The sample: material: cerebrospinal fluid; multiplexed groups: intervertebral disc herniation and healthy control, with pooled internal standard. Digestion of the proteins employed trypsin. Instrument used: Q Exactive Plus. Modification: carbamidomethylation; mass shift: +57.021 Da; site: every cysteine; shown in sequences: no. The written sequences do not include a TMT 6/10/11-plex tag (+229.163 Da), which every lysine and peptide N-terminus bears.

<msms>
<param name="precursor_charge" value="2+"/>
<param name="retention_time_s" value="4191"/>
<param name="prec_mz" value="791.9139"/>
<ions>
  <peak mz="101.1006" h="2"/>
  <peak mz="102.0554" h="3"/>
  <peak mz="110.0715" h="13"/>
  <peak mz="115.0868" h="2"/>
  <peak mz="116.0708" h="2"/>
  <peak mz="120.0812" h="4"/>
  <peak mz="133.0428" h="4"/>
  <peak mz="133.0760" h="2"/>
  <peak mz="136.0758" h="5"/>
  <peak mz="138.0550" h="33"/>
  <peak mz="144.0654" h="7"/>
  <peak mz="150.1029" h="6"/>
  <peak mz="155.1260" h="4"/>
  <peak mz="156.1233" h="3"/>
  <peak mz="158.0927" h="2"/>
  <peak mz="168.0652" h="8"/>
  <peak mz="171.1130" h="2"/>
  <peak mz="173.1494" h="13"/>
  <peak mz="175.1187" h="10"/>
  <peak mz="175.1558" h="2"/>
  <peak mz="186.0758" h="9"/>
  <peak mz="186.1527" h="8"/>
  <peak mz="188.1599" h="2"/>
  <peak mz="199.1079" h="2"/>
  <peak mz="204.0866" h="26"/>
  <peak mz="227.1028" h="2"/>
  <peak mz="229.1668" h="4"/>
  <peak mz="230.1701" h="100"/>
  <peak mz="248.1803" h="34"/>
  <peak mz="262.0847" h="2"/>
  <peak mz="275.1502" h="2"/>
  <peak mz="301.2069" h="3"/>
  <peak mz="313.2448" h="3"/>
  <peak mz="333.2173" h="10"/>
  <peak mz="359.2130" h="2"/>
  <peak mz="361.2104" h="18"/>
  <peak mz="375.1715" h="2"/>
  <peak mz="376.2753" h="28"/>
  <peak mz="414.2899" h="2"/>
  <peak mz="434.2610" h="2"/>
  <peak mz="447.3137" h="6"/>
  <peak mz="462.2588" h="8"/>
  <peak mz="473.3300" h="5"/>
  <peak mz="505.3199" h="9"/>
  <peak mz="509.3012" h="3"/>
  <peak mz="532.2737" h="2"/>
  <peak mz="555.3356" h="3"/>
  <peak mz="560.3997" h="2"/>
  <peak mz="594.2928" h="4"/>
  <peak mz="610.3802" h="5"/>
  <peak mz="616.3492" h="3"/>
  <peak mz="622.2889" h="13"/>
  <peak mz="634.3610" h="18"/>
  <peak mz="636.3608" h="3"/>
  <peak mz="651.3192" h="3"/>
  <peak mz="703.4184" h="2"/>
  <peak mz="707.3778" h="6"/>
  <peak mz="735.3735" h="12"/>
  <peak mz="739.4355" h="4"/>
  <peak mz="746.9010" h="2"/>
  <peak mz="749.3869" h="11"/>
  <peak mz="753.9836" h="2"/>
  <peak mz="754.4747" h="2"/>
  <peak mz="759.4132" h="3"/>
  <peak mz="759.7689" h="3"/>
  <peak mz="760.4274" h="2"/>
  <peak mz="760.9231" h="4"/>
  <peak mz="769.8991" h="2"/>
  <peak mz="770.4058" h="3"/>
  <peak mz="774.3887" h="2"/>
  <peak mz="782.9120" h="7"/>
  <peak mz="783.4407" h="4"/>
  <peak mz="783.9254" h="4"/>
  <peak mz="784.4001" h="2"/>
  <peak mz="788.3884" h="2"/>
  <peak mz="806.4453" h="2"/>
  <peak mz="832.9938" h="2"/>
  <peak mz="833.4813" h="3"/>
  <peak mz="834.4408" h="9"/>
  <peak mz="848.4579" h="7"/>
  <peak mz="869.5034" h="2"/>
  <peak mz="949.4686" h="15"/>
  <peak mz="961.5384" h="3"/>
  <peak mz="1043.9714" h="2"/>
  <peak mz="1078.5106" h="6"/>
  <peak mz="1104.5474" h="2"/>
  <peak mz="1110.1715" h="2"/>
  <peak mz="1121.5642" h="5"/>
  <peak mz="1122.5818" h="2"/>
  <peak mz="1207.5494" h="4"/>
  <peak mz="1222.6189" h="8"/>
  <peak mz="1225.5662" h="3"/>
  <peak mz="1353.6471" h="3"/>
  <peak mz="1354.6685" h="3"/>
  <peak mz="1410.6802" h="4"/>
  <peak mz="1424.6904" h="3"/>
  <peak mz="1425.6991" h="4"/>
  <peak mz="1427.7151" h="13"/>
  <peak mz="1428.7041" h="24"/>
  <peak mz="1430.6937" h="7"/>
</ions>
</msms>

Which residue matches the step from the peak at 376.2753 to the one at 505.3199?
Subtraction gives 129.0446, which matches the residue mass of glutamate (E) (129.0426).

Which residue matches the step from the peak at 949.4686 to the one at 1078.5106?
Measured gap 129.0420 versus residue mass 129.0426: a match to glutamate (E).

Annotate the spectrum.
376.2753 -> y1 +K | 505.3199 -> y2 +E | 634.3610 -> y3 +E | 749.3869 -> y4 +D | 848.4579 -> y5 +V | 961.5384 -> y6 +L | 1121.5642 -> y7 +C | 1222.6189 -> y8 +T | 361.2104 -> b1 +M | 462.2588 -> b2 +T | 622.2889 -> b3 +C | 735.3735 -> b4 +L | 834.4408 -> b5 +V | 949.4686 -> b6 +D | 1078.5106 -> b7 +E | 1207.5494 -> b8 +E | 616.3492 -> y3-H2O | 1104.5474 -> y7-NH3 | 333.2173 -> a1 | 434.2610 -> a2 | 594.2928 -> a3 | 707.3778 -> a4 | 806.4453 -> a5 | 782.9120 -> precursor-H2O^2 | 375.1715 -> internal TCL | 102.0554 -> Imm-E | 133.0428 -> Imm-C(cam) | 230.1701 -> tag ion

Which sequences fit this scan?
MTCLVDEEK
Probability: 99%

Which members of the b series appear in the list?
b1, b2, b3, b4, b5, b6, b7 and b8.

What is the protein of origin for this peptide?
Inter-alpha-trypsin inhibitor heavy chain H1 (ITIH1, A0A8I3Q1V1), residues 537 to 545.